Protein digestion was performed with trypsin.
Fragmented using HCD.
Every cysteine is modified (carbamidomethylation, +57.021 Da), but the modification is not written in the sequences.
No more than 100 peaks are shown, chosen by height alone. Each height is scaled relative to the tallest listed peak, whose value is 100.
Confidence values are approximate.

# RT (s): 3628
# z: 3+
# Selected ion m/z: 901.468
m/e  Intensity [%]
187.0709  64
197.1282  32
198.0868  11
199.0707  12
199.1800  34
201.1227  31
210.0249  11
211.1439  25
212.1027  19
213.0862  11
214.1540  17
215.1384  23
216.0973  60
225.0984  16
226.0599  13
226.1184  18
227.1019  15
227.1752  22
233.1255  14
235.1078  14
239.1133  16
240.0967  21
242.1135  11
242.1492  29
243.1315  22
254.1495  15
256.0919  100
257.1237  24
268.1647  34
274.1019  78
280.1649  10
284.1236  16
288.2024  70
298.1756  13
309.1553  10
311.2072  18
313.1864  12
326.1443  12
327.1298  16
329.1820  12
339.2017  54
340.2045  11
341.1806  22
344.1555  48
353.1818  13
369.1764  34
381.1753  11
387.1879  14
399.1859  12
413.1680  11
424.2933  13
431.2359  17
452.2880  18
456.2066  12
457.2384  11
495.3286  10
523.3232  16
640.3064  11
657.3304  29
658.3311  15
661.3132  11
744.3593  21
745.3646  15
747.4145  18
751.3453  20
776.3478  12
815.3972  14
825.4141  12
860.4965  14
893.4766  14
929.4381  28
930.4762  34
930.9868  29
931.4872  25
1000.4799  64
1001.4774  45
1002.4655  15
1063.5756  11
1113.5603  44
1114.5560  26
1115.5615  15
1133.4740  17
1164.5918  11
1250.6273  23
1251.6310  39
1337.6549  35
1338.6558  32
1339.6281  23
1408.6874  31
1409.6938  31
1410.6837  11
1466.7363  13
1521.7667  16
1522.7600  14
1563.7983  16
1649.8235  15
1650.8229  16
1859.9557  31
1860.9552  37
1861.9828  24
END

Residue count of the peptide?
26 residues long.

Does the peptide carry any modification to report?
No, none to report.

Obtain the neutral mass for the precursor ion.
M = (m/z − 1.00728) × 3 = 2701.382 Da.

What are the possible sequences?
DASLSQQIPIGALASHLANASPEQQR
P(correct): 99%

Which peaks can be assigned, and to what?
431.2359 (y3) | 657.3304 (y5) | 744.3593 (y6) | 815.3972 (y7) | 929.4381 (y8) | 1000.4799 (y9) | 1113.5603 (y10) | 1250.6273 (y11) | 1337.6549 (y12) | 1408.6874 (y13) | 1521.7667 (y14) | 1649.8235 (y16) | 825.4141 (y16++) | 1859.9557 (y18) | 930.4762 (y18++) | 187.0709 (b2) | 274.1019 (b3) | 387.1879 (b4) | 640.3064 (y5-NH3) | 256.0919 (b3-H2O) | 369.1764 (b4-H2O) | 456.2066 (b5-H2O) | 1164.5918 (b12-NH3) | 242.1492 (int(IGA)) | 257.1237 (int(ANA)) | 268.1647 (int(PIG)) | 313.1864 (int(GALA)) | 326.1443 (int(SQQ-H2O)) | 329.1820 (int(LSQ)) | 339.2017 (int(QIP)) | 344.1555 (int(SQQ)) | 452.2880 (int(QIPI)) | 457.2384 (int(LSQQ)) | 523.3232 (int(PIGALA)) | 340.2045 (int(QIP) 13C) | 658.3311 (y5 13C) | 745.3646 (y6 13C) | 1001.4774 (y9 13C) | 1114.5560 (y10 13C) | 1115.5615 (y10 13C2) | 1338.6558 (y12 13C) | 1409.6938 (y13 13C) | 1522.7600 (y14 13C) | 1650.8229 (y16 13C) | 1860.9552 (y18 13C)

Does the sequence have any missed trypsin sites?
None present.